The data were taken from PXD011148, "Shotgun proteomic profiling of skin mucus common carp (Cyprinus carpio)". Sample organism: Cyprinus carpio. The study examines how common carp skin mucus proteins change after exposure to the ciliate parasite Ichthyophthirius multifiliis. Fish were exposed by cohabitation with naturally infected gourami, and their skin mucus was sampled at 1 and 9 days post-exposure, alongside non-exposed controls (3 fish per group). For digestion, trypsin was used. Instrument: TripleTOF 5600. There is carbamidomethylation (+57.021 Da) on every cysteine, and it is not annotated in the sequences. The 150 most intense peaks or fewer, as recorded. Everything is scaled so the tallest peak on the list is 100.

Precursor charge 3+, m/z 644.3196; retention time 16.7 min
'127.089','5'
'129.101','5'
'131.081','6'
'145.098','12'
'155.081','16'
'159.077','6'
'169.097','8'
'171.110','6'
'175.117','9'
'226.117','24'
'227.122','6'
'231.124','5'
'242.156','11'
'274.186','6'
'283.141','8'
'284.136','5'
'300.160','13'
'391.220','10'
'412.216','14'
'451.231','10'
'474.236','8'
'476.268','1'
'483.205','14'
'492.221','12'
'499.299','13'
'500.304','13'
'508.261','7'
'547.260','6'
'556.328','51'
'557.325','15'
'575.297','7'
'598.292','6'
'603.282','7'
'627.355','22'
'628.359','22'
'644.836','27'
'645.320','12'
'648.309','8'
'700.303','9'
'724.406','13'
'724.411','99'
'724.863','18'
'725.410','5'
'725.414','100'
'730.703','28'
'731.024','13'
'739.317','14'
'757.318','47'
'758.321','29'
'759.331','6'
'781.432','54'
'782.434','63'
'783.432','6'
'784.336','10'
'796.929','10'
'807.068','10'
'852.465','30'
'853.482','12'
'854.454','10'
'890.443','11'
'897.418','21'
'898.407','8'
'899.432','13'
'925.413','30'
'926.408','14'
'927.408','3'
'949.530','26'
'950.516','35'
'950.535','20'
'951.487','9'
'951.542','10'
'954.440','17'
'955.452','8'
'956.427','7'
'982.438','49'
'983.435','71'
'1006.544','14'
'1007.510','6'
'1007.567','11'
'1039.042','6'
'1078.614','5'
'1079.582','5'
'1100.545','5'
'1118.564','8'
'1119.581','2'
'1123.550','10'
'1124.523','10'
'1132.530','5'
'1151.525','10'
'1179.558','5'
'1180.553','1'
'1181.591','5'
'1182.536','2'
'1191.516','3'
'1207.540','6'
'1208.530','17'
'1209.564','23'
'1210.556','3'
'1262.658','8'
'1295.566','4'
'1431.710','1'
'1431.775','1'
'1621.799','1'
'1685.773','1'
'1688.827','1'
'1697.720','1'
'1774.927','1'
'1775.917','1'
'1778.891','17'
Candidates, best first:
1. NGDRGEAGPAGPAGPAGPAGVR, firm
Modifications: none
Calculated mass: 1929.9405 Da
Error: -1.8 ppm
Bond coverage: 13 of 21
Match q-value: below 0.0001
Residues whose order the peaks leave open: N1-G5, E6-A7, P9-A10, P18-G20
Marked peaks: 175.117 (y1), 274.186 (y2), 499.299 (y5), 556.328 (y6), 627.355 (y7), 724.411 (y8), 781.432 (y9), 391.220 (y9²⁺), 852.465 (y10), 949.530 (y11), 1006.544 (y12), 1431.710 (y17), 700.303 (b7), 757.318 (b8), 925.413 (b10), 982.438 (b11), 1207.540 (b14), 739.317 (b8-H2O), 483.205 (b11-NH3²⁺), 1132.530 (b13-H2O), 897.418 (a10), 954.440 (a11), 1179.558 (a14), 226.117 (internal-AGP), 283.141 (internal-GPAG), 451.231 (internal-PAGPAG), 227.122 (internal-AGP 13C), 725.410 (y8 13C), 758.321 (b8 13C), 759.331 (b8 13C2), 926.408 (b10 13C), 927.408 (b10 13C2), 950.535 (y11 13C), 951.542 (y11 13C2), 955.452 (a11 13C), 1180.553 (a14 13C)